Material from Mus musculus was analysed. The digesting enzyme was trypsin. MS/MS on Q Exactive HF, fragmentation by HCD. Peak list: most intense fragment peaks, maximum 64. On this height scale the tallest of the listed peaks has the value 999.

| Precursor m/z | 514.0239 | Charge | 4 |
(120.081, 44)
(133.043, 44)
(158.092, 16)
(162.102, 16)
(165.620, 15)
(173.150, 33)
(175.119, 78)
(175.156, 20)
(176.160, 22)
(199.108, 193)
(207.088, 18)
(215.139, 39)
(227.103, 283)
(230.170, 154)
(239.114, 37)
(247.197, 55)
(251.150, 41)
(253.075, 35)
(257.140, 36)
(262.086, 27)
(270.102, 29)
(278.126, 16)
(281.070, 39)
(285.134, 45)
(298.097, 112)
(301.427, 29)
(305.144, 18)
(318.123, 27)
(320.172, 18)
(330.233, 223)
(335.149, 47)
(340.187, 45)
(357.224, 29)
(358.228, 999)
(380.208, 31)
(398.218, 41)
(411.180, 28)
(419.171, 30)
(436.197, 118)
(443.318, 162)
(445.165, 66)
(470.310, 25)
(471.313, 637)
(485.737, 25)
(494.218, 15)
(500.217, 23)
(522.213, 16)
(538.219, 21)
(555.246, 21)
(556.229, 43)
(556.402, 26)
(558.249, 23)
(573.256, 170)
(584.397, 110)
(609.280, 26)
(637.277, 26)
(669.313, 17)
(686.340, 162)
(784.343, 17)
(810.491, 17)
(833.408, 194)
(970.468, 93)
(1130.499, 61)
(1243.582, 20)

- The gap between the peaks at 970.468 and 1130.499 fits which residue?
  Observed 160.031, residue mass 160.031, matched to cysteine (C) with carbamidomethylation.

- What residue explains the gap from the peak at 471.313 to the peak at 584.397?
  Spacing 113.084 -> leucine or isoleucine (L/I), residue mass 113.084.

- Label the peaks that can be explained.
  120.08 = F immonium, 133.04 = C(cam) immonium, 158.09 = y1-NH3, 175.12 = y1, 199.11 = int. PE-CO, 227.10 = int. PE, 230.17 = intact tag, 239.11 = int. HT, 251.15 = int. LH, 257.14 = int. HF-CO, 262.09 = int. TC(cam), 270.10 = int. C(cam)H-CO, 278.13 = y4-H2O++, 285.13 = int. HF, 298.10 = int. C(cam)H, 318.12 = y2-NH3, 330.23 = a1, 335.15 = y2, 340.19 = int. LPE, 358.23 = b1, 398.22 = int. HFL, 411.18 = int. IC(cam)H, 419.17 = y3-NH3, 436.20 = y3, 443.32 = a2, 445.17 = int. C(cam)HF, 471.31 = b2, 485.74 = y7++, 500.22 = int. PEIC(cam), 555.25 = y4-H2O, 556.23 = y4-NH3, 556.40 = a3, 558.25 = int. IC(cam)HF, 573.26 = y4, 584.40 = b3, 637.28 = int. PEIC(cam)H, 669.31 = y5-NH3, 686.34 = y5, 784.34 = int. PEIC(cam)HF, 810.49 = b5, 833.41 = y6, 970.47 = y7, 1130.50 = y8, 1243.58 = y9

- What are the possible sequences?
  (tmt)-QLLPEIC(cam)HFLHTC(cam)R [99%]

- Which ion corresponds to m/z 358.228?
  m/z: 358.228 | Ion: b1 | Description: the first residue (Q), charge 1+

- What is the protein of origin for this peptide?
  Neurofibromin (Nf1, Q04690), residues 112 to 125.

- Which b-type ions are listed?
  b1, b2, b3 and b5.